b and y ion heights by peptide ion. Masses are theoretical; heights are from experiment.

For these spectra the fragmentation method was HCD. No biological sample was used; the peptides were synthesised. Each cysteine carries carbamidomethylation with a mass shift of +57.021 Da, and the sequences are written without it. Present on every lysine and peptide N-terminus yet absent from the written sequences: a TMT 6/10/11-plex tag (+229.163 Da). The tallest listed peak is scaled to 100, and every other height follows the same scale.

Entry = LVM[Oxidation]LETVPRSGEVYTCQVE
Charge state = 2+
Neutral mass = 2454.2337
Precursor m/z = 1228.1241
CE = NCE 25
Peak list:
• 442.323, Intensität 33 <b2>
• 1031.601, Intensität 33 <b7>
• 1105.063, Intensität 67 <b17²⁺>
• 1154.598, Intensität 100 <b18²⁺>
END

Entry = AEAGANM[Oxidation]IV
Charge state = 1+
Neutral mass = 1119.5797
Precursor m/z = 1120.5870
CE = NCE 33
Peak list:
• 301.207, Intensität 28 <b1>
• 378.206, Intensität 2 <y3>
• 430.250, Intensität 78 <b2>
• 492.249, Intensität 2 <y4>
• 501.287, Intensität 58 <b3>
• 558.308, Intensität 55 <b4>
• 629.346, Intensität 69 <b5>
• 691.344, Intensität 1 <y7>
• 743.389, Intensität 100 <b6>
• 890.424, Intensität 41 <b7>
• 1003.508, Intensität 18 <b8>
END

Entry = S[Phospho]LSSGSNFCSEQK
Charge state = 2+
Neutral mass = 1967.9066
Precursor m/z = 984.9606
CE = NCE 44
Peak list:
• 376.276, Intensität 100 <y1>
• 397.169, Intensität 31 <b1>
• 504.334, Intensität 51 <y2>
• 510.253, Intensität 2 <b2>
• 633.377, Intensität 19 <y3>
• 720.409, Intensität 28 <y4>
• 880.440, Intensität 17 <y5>
• 1027.508, Intensität 7 <y6>
• 1141.551, Intensität 7 <y7>
• 1228.583, Intensität 5 <y8>
END

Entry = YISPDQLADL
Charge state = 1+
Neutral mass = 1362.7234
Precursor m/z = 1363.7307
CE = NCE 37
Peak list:
• 393.234, Intensität 100 <b1>
• 506.318, Intensität 51 <b2>
• 593.350, Intensität 42 <b3>
• 805.429, Intensität 39 <b5>
• 933.488, Intensität 16 <b6>
• 1046.572, Intensität 7 <b7>
• 1117.609, Intensität 2 <b8>
• 1232.636, Intensität 3 <b9>
END

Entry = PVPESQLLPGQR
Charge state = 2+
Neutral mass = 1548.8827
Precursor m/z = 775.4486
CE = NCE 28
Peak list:
• 175.119, Intensität 16 <y1>
• 327.223, Intensität 3 <b1>
• 360.199, Intensität 1 <y3>
• 426.291, Intensität 100 <b2>
• 457.252, Intensität 30 <y4>
• 562.807, Intensität 2 <y10²⁺>
• 570.336, Intensität 6 <y5>
• 652.387, Intensität 13 <b4>
• 683.420, Intensität 3 <y6>
• 739.419, Intensität 3 <b5>
• 811.478, Intensität 2 <y7>
• 867.477, Intensität 7 <b6>
• 898.510, Intensität 9 <y8>
• 980.561, Intensität 10 <b7>
• 1027.553, Intensität 2 <y9>
• 1093.646, Intensität 26 <b8>
• 1124.606, Intensität 55 <y10>
• 1223.674, Intensität 3 <y11>
• 1375.778, Intensität 4 <b11>
END